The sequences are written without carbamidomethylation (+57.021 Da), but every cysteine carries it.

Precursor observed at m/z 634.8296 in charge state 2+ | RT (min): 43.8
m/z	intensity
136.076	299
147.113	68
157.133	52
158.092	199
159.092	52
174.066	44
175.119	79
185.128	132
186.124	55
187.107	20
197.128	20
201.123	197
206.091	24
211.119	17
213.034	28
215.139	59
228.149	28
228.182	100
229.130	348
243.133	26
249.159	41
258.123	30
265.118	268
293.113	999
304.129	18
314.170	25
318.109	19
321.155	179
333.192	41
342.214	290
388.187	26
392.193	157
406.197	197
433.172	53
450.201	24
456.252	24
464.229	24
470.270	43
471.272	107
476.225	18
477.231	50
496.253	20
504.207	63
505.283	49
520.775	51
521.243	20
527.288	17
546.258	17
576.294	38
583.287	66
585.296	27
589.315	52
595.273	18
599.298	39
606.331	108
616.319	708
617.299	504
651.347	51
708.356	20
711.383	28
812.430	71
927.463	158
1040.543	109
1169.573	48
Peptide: VEIDTKSYWK, 0.80 / VELDTKSYWK, 0.20
Fragment ions for the first candidate:
m/z 136.08: Imm-Y
m/z 147.11: y1
m/z 159.09: Imm-W
m/z 201.12: a2
m/z 333.19: y2
m/z 464.23: y7++
m/z 496.25: y3
m/z 520.78: y8++
m/z 576.29: y9-H2O++
m/z 583.29: y4
m/z 585.30: y9++
m/z 711.38: y5
m/z 812.43: y6
m/z 927.46: y7
m/z 1040.54: y8
m/z 1169.57: y9

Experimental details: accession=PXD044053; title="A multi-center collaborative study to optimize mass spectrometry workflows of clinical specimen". The sample is from Homo sapiens. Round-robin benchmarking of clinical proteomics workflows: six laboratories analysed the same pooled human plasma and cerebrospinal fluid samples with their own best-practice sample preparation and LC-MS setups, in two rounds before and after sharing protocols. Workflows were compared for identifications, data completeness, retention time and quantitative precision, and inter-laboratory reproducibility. Enzymatic digestion was performed using trypsin. Ions fragmented via HCD.